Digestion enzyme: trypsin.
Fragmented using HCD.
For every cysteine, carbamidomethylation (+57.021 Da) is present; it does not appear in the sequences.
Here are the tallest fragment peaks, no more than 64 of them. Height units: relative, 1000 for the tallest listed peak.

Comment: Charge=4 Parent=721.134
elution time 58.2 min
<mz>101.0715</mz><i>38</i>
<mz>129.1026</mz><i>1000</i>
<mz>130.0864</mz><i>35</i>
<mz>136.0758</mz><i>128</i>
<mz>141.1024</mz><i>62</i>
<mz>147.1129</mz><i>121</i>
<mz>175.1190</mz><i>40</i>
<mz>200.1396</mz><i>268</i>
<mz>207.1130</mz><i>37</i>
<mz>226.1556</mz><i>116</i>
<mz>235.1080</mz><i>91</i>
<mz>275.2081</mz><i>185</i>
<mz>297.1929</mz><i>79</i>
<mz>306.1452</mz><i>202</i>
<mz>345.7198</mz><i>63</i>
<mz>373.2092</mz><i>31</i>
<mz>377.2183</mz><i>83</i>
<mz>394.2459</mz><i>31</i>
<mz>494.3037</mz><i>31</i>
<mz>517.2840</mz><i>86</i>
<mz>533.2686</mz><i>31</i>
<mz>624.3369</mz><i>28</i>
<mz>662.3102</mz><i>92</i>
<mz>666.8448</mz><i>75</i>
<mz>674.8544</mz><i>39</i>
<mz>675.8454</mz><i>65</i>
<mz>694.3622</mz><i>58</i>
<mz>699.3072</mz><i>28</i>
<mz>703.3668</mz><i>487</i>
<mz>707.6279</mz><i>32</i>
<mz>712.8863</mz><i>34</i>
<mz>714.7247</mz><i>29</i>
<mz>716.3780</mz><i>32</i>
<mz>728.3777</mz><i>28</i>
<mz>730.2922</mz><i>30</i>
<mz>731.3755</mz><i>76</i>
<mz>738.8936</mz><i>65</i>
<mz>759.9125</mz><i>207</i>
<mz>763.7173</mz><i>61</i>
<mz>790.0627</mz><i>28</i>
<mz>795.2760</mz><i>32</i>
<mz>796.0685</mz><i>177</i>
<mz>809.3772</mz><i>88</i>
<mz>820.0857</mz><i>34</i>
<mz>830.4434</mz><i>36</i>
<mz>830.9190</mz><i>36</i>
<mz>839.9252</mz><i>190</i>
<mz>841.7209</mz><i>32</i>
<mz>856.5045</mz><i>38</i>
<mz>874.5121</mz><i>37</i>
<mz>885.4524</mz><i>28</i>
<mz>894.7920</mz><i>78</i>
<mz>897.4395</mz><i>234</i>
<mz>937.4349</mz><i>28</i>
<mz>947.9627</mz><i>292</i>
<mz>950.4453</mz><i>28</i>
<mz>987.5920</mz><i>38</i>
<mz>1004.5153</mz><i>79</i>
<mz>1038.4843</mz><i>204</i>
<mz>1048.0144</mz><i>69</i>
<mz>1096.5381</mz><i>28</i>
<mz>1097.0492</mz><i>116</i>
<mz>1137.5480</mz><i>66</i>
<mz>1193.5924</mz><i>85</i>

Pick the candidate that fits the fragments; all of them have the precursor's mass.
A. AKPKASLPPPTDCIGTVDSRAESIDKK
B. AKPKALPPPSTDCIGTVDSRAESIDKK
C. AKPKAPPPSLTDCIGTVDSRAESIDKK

Candidate C: AKPKAPPPSLTDCIGTVDSRAESIDKK. b and y ions with a match: 18 for A, 18 for B and 26 for C.

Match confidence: confident
Fragment matches:
- 129.1026: y1-H2O
- 130.0864: y1-NH3
- 147.1129: y1
- 200.1396: b2
- 226.1556: internal-KP
- 275.2081: y2
- 297.1929: b3
- 345.7198: b7++
- 373.2092: y3-NH3
- 394.2459: b8++
- 494.3037: b10++
- 517.2840: y9++
- 624.3369: y11++
- 674.8544: y12++
- 694.3622: y13-H2O++
- 703.3668: y13++
- 731.3755: y20+++
- 738.8936: b14++
- 759.9125: y14++
- 763.7173: y21+++
- 796.0685: y22+++
- 830.9190: y15-H2O++
- 839.9252: y15++
- 856.5045: b9-H2O
- 874.5121: b9
- 894.7920: y25+++
- 897.4395: y16++
- 947.9627: y17++
- 987.5920: b10
- 1004.5153: y18++
- 1048.0144: y19++
- 1096.5381: y20++
- 1193.5924: y22++